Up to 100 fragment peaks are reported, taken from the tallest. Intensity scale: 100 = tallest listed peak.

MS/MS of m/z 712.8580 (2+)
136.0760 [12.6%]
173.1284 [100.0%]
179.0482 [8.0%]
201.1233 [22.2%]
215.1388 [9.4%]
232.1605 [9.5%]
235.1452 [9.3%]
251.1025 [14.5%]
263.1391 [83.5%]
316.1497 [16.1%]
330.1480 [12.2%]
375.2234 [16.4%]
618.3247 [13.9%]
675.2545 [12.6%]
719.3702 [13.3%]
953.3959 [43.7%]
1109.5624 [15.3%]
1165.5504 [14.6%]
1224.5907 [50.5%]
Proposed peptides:
#1 TVDYNITGWLDK | 0.90
Modified residues: none; Molecular formula: C65H97N15O21; Error: +2.2 ppm; Bond coverage: 5 of 11; Neutral mass: 1423.701 Da; Cleavage: one end was not made by the enzyme; Residues whose order the peaks leave open: T1-V2, Y4-I6, G8-W9, L10-K12
Annotation: imm Y (136.0760); a2 (173.1284); b2 (201.1233); internal IT (215.1388); b3 (316.1497); y3 (375.2234); y5 (618.3247); y6 (719.3702); y9 (1109.5624); y10 (1224.5907)

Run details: Source organism: Mus musculus. Laser microdissection of type I and II soleus fiber sarcoplasm; formic acid lysis, reduction/alkylation, tryptic digestion; ~200 ng peptides on UltiMate 3000 nano LC coupled to Q Exactive, label-free DDA; Mascot search, spectral counting. The sample: material: soleus muscle fiber sarcoplasm, laser-microdissected; extract: tryptic digest. The peptides result from digestion with trypsin. What were the spectra measured on? Q Exactive.